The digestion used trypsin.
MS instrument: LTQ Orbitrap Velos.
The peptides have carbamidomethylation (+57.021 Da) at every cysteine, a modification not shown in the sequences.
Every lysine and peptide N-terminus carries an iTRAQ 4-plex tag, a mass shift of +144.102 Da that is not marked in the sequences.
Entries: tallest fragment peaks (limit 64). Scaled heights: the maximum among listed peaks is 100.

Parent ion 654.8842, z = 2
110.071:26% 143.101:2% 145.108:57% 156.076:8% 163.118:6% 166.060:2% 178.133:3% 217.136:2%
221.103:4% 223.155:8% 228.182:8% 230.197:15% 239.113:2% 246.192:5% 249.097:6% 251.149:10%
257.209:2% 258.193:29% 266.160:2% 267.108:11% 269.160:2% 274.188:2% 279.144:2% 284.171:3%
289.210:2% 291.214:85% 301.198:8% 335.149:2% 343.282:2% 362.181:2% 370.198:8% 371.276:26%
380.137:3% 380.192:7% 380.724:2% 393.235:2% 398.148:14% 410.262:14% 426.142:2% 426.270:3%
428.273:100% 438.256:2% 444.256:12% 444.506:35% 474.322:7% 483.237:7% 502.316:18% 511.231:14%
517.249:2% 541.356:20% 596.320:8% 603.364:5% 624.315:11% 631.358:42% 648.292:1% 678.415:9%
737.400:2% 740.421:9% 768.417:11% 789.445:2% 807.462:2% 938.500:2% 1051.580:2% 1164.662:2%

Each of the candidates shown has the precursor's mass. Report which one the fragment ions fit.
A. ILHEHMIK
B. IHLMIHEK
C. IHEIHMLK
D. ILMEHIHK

D; ILMEHIHK. Matches (b and y ions) = 5 for A, 3 for B, 3 for C and 12 for D.

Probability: 99%
Assigned peaks: immonium H = 110.07 | tag ion = 145.11 | HI-CO internal = 223.16 | a1 = 230.20 | EH-CO internal = 239.11 | EH-H2O internal = 249.10 | HI internal = 251.15 | b1 = 258.19 | EH internal = 267.11 | y1-NH3 = 274.19 | y1 = 291.21 | a2 = 343.28 | EHI-H2O internal = 362.18 | b2 = 371.28 | MEH-H2O internal = 380.14 | EHI internal = 380.19 | MEH internal = 398.15 | y2-H2O = 410.26 | y2 = 428.27 | a3 = 474.32 | b3 = 502.32 | LMEH internal = 511.23 | EHIH internal = 517.25 | y3 = 541.36 | a4 = 603.36 | b4 = 631.36 | y4 = 678.42 | a5 = 740.42 | b5 = 768.42 | y5-H2O = 789.45 | y5 = 807.46 | y6 = 938.50 | y7 = 1051.58